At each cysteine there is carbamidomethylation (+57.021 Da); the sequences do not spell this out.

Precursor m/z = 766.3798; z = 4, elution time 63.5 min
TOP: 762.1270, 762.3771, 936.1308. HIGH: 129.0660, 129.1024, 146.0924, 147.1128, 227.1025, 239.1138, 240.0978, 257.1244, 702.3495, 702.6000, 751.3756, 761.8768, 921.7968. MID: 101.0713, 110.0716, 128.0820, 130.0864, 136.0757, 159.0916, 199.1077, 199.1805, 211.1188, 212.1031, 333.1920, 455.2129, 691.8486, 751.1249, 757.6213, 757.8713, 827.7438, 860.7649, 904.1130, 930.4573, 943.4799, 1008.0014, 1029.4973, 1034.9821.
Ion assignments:
147.1128: y1
333.1920: y2
943.4799: y16++
1008.0014: y17++
827.7438: y21+++
860.7649: y22+++
936.1308: y24+++
702.3495: y24++++
257.1244: b2
129.1024: y1-H2O
130.0864: y1-NH3
239.1138: b2-H2O
240.0978: b2-NH3
101.0713: a1
761.8768: p-H2O++++
762.1270: p-NH3++++
199.1077: PE-CO internal
227.1025: PE internal
455.2129: PEVE internal
110.0716: imm H
159.0916: imm W
702.6000: y24++++ M+1
762.3771: p-NH3++++ M+1
Candidate: QQPEVEVTHETLQRNRPDSGVEEAWK
Probability correct: 0.90
PTMs: none
Organism: Homo sapiens
Residues the ladder does not order: P3-E4, E6-H9, T11-A24

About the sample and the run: Biological source: Homo sapiens. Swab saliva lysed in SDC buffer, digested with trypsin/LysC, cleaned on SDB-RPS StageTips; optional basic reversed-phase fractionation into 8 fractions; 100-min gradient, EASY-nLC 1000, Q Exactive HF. Recorded for this sample: material: saliva; clinical group: healthy; fraction: 6. Digestion of the proteins employed trypsin. Frag. method: HCD.